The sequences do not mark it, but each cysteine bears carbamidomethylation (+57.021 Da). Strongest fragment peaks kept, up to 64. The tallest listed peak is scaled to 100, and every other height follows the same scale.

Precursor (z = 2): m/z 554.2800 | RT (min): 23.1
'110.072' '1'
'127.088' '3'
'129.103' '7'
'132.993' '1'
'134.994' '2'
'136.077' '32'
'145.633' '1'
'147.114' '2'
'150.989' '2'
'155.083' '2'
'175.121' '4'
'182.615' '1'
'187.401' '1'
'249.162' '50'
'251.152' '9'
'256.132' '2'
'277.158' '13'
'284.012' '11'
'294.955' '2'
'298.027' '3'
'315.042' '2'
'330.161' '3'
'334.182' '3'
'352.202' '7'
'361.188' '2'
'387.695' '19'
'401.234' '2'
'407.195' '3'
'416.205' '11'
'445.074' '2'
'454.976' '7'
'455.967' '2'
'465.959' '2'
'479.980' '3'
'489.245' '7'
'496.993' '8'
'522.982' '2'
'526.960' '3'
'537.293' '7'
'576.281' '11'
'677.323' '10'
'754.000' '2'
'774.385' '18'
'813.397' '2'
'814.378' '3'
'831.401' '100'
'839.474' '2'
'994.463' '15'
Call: IYGPTSQGER (confidence 0.99)
Modifications: none; Chemical formula: C47H74N14O17; Calculated mass: 1106.5356 Da; Mass error: +8.8 ppm; Cleavages seen: 8 of 9; Protein's organism: Homo sapiens; Precursor neutral mass: 1106.545 Da
Annotation: 127.088 int GP-28 | 136.077 immonium Y | 155.083 int GP | 175.121 y1 | 249.162 a2 | 256.132 int GPT | 277.158 b2 | 330.161 y6-18^2 | 334.182 b3 | 361.188 y3 | 387.695 y7^2 | 407.195 y8-18^2 | 416.205 y8^2 | 489.245 y4 | 576.281 y5 | 677.323 y6 | 774.385 y7 | 813.397 y8-18 | 814.378 y8-17 | 831.401 y8 | 994.463 y9

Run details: Organism: Homo sapiens. Ions fragmented via HCD.